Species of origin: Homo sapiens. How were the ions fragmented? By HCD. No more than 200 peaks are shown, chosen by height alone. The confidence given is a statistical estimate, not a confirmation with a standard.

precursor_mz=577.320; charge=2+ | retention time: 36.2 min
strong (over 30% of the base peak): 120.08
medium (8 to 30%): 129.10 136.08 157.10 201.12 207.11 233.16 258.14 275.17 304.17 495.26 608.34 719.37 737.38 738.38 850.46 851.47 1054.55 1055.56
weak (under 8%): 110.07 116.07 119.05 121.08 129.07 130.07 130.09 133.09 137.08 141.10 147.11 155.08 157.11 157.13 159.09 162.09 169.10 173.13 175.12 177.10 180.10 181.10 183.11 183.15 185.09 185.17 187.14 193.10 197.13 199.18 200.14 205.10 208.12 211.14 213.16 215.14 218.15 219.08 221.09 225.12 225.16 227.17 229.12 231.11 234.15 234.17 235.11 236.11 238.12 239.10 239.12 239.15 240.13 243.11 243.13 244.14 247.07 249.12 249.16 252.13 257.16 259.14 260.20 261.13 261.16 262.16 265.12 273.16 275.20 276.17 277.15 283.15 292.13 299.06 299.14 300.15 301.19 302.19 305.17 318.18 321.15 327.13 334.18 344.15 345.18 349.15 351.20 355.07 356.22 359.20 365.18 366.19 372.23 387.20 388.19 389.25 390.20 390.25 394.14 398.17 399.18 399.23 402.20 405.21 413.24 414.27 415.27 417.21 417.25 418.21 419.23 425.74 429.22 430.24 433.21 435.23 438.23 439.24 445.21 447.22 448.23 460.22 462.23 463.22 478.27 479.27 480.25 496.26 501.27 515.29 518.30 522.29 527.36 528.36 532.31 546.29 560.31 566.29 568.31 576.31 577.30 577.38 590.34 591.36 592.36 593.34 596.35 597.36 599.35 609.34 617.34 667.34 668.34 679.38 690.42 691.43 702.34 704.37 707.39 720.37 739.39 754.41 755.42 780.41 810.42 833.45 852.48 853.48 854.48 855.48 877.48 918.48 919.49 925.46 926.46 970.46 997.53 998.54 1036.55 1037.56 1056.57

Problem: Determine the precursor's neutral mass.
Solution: 1152.625 Da; that is (m/z − 1.00728) times 2.

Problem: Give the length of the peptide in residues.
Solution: Length: 10 residues.

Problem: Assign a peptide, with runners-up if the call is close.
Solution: VGFLEIGYQK - probable, 90%

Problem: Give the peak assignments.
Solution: 120.08 [imm F]; 121.08 [imm F iso1]; 129.10 [a2]; 130.09 [y1-17]; 136.08 [imm Y]; 137.08 [imm Y iso1]; 147.11 [y1]; 157.10 [b2]; 177.10 [internal GF-28]; 193.10 [internal GY-28]; 205.10 [internal GF]; 215.14 [internal LE-28]; 221.09 [internal GY]; 225.12 [internal LE-18]; 233.16 [internal FL-28]; 234.17 [internal FL-28 iso1]; 243.13 [internal LE]; 244.14 [internal LE iso1]; 257.16 [y2-18]; 258.14 [y2-17]; 261.16 [internal FL]; 262.16 [internal FL iso1]; 275.17 [y2]; 276.17 [y2 iso1]; 292.13 [internal YQ]; 304.17 [b3]; 305.17 [b3 iso1]; 318.18 [internal GFL]; 334.18 [internal IGY]; 349.15 [internal GYQ]; 356.22 [internal LEI]; 390.20 [internal FLE]; 413.24 [internal LEIG]; 425.74 [y7(2+)]; 438.23 [y3]; 439.24 [y3 iso1]; 447.22 [internal GFLE]; 448.23 [internal GFLE iso1]; 462.23 [internal IGYQ]; 463.22 [internal EIGY]; 495.26 [y4]; 496.26 [y4 iso1]; 518.30 [a5]; 546.29 [b5]; 568.31 [precursor-18(2+)]; 608.34 [y5]; 609.34 [y5 iso1]; 719.37 [y6-18]; 720.37 [y6-18 iso1]; 737.38 [y6]; 738.38 [y6 iso1]; 739.39 [y6 iso2]; 833.45 [y7-17]; 850.46 [y7]; 851.47 [y7 iso1]; 852.48 [y7 iso2]; 853.48 [y7 iso3]; 997.53 [y8]; 998.54 [y8 iso1]; 1036.55 [y9-18]; 1054.55 [y9]; 1055.56 [y9 iso1]; 1056.57 [y9 iso2]

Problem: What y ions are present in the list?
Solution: y1, y2, y3, y4, y5, y6, y7, y8 and y9.

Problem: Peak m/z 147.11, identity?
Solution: m/z 147.11, ion y1, the last residue (K), charge 1+.

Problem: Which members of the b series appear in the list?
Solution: b2, b3 and b5.

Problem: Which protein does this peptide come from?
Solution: Alpha-2-macroglobulin-like protein 1 (A2ML1, A8K2U0), residues 1003 to 1012.